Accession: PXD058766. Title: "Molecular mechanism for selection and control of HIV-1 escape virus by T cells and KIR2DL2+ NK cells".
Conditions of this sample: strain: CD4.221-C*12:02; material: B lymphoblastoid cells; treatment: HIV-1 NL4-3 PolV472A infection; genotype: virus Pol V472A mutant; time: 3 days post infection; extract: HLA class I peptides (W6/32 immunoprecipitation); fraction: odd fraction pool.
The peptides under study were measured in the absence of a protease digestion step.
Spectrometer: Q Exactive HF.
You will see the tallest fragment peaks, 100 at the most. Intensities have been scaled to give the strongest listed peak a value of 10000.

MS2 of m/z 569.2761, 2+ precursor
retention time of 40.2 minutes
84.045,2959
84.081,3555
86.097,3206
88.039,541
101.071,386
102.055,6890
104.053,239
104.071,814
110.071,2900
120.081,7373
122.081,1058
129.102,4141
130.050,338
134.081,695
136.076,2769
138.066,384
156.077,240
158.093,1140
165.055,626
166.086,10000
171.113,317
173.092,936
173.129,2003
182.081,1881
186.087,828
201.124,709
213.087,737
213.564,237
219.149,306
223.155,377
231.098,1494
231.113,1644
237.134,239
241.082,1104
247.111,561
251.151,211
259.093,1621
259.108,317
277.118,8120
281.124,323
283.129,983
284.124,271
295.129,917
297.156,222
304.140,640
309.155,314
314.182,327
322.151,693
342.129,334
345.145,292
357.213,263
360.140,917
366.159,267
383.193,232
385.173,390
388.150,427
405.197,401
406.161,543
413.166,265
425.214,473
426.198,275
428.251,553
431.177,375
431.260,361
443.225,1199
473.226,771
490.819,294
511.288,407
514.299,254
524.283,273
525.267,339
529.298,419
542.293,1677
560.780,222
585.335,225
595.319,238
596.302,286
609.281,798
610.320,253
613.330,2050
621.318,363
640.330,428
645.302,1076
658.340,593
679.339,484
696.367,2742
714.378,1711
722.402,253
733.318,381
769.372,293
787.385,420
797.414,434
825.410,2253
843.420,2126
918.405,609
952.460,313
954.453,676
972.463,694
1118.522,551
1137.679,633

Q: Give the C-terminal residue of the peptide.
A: F = phenylalanine.

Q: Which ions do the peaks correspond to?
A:
mz,ion
166.086,y1
277.118,y2-H2O
120.081,imm(F)
102.055,imm(E)
84.081,imm(K-NH3)
84.045,imm(E-H2O)
696.367,b7-H2O
825.410,b8-H2O
843.420,b8
613.330,b6
714.378,b7
542.293,b5
259.093,int EE
231.098,int TE
443.225,b4
158.093,a2
241.082,int EE-H2O
173.092,int AT
360.140,int TEE
295.129,y2
186.087,b2
213.087,int TE-H2O
972.463,b9
954.453,b9-H2O
428.251,int AKEV
406.161,y3-H2O
425.214,b4-H2O
431.177,int ATEE
525.267,b5-NH3
342.129,int TEE-H2O
314.182,b3
171.113,int VA
952.460,y8
596.302,b6-NH3
426.198,b4-NH3
524.283,b5-H2O
357.213,int KEV
514.299,a5
595.319,b6-H2O
585.335,a6
297.156,b3-NH3

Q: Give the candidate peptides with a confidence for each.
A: NAKEVATEEF
Conf.: 0.99

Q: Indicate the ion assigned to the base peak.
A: At m/z 166.086 the ion is y1, which denotes the last residue (F), charge 1+.